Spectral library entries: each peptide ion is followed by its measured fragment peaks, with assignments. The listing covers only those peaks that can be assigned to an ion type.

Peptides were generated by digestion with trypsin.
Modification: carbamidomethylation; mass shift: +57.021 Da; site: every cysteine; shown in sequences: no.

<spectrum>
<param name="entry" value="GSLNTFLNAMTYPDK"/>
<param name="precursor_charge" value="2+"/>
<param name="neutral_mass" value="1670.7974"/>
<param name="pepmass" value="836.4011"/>
<mass_to_charge>359.19 372.19 455.22 456.20 473.23 522.25 620.30 623.30 698.83 715.37 716.36 733.39 754.34 807.89 825.39 918.45 939.42 1052.51</mass_to_charge>
<int>100.0 7.3 20.9 6.6 23.2 55.0 37.0 53.6 12.4 39.4 7.4 6.4 19.9 5.7 13.9 5.9 46.3 22.1</int>
<label>"y3" "b4" "b5-H2O" "b5-NH3" "b5" "y4" "b6" "y5" "y12-H2O^2" "b7-H2O" "b7-NH3" "b7" "y6" "y14^2" "y7" "b9" "y8" "y9"</label>
</spectrum>
Estimated probability: 99%